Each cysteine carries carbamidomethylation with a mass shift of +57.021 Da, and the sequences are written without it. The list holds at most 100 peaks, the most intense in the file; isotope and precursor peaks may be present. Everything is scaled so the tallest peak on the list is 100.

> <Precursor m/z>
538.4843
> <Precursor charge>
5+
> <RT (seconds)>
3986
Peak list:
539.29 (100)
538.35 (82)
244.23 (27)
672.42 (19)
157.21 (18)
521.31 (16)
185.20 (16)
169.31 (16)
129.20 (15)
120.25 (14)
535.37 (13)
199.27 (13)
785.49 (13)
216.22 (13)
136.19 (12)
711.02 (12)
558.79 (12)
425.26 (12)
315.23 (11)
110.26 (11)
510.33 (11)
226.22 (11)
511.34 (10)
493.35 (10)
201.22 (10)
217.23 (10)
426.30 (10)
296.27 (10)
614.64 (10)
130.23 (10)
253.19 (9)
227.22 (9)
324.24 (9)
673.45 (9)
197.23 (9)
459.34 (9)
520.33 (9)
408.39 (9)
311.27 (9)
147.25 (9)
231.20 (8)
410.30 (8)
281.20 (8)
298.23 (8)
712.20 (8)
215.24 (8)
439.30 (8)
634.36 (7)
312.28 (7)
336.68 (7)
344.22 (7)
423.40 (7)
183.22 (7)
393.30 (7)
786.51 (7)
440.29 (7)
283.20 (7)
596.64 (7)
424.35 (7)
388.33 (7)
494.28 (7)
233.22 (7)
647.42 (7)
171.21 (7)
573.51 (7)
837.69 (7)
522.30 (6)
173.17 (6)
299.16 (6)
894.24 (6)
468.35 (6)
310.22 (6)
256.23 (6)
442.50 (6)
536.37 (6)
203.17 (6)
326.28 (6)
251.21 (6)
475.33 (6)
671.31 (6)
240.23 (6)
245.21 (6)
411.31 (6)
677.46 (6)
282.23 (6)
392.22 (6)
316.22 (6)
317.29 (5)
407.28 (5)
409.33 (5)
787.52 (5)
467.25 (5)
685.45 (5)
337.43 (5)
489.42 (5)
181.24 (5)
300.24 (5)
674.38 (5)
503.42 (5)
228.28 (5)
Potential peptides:
1) NEALMTEILHDHAIDTVIHFAGLK | 99%
Molecular formula: C120H190N32O36S; Calculated monoisotopic mass: 2687.3741 Da; Cleavages seen: 8 of 23; Protein's organism: Escherichia coli
Peak annotations: 147.25 y1, 317.29 y3, 388.33 y4, 535.37 y5, 672.42 y6, 785.49 y7, 393.30 y7(2+), 837.69 y15(2+), 315.23 b3, 216.22 a2, 120.25 immonium F, 536.37 y5 M+1, 673.45 y6 M+1, 786.51 y7 M+1

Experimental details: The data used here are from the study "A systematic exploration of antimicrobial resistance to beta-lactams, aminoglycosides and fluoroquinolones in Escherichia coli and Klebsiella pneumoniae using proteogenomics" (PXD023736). The analysed material came from Escherichia coli. Sample conditions: material: cell pellet; medium: Mueller-Hinton II broth; time: overnight culture. Digestion protease: trypsin. Fragmentation was carried out by HCD, with Orbitrap Fusion Lumos as the instrument. MS2 resolution: low (0.5 m/z tolerance).